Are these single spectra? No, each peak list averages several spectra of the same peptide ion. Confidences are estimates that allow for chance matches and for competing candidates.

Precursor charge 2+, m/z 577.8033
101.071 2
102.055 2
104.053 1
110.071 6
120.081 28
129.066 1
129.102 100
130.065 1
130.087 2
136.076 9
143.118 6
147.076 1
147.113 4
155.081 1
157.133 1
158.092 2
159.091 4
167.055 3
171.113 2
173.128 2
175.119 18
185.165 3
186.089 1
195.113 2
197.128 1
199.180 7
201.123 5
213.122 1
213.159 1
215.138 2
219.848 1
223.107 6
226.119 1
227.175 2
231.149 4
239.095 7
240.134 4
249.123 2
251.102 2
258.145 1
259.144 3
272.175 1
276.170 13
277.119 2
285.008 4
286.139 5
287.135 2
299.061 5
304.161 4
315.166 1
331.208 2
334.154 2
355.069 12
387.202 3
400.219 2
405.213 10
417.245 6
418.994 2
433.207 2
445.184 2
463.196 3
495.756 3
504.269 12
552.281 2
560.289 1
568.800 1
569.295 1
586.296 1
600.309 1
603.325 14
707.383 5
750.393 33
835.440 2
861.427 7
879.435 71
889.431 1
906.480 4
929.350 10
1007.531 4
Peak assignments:
y1 +R 175.12
y2 +E 304.16
y3 +I 417.25
y4 +W 603.33
y5 +F 750.39
y6 +E 879.44
y7 +K 1007.53
y7^2 504.27
b2 +FK 276.17
b3 +E 405.21
b4 +F 552.28
y1-17 158.09
y2-17 287.14
y3-17 400.22
y4-17 586.30
y6-18 861.43
y7-17^2 495.76
b2-17 259.14
b3-18 387.20
prec-18^2 568.80
prec-17^2 569.30
KE-18 internal 240.13
EF-28 internal 249.12
KE internal 258.15
EF internal 277.12
FW internal 334.15
EFW-18 internal 445.18
EFW internal 463.20
imm. E 102.06
imm. F 120.08
imm. W 159.09
Candidates, best first: {"FKEFWIER": 0.99}
Mods: none; Chemical formula: C57H79N13O13; Protein match: Glucans biosynthesis protein G (mdoG, P33136); Residues: 188-195; Taxon: Escherichia coli; Order not shown by the fragments: none

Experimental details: Source organism: Escherichia coli. Ions fragmented via HCD.